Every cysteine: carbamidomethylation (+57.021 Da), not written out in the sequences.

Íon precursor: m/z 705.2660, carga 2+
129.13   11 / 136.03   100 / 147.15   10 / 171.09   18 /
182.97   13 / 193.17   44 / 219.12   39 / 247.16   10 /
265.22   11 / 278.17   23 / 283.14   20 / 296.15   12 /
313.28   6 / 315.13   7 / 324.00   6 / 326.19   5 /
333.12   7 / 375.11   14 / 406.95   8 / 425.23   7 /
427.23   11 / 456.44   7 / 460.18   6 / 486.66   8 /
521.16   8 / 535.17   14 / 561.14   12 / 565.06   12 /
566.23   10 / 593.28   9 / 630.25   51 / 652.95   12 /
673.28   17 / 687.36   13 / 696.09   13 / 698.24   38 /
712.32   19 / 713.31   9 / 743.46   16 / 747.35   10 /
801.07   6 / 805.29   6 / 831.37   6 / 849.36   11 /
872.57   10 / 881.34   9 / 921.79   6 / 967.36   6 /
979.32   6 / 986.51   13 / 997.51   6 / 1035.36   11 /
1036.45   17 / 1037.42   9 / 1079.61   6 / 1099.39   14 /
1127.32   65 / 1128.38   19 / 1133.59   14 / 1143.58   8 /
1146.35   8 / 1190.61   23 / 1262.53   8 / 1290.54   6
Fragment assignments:
- 283.14: y2
- 712.32: y6
- 849.36: y7
- 1035.36: y8
- 247.16: b2
- 375.11: b3
- 561.14: b4
- 698.24: b5
- 967.36: b8
- 1127.32: b9
- 1290.54: b10
- 831.37: y7-H2O
- 219.12: a2
- 1099.39: a9
- 696.09: precursor-H2O++
- 136.03: Y immonium
- 713.31: y6 isotope
- 1128.38: b9 isotope
Peptide: DMQWHPDGCYT, probability 99%
Monoisotopic mass: 1408.5176 Da | Error: -0.1 ppm | Matched intensity: 43% | Source protein: Crystallin, beta B1,-like 2 (crybb1l2, A7E2K5) | Protein positions: 207-217 | Measured neutral mass: 1408.517 Da | Termini: one end was not made by the enzyme

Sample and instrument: The sample material stems from Danio rerio. Proteins were digested with trypsin. The mass spectrometer used was LTQ Orbitrap, with HCD as the fragmentation method. Fragments were measured at unit resolution, so match them within 0.5 m/z.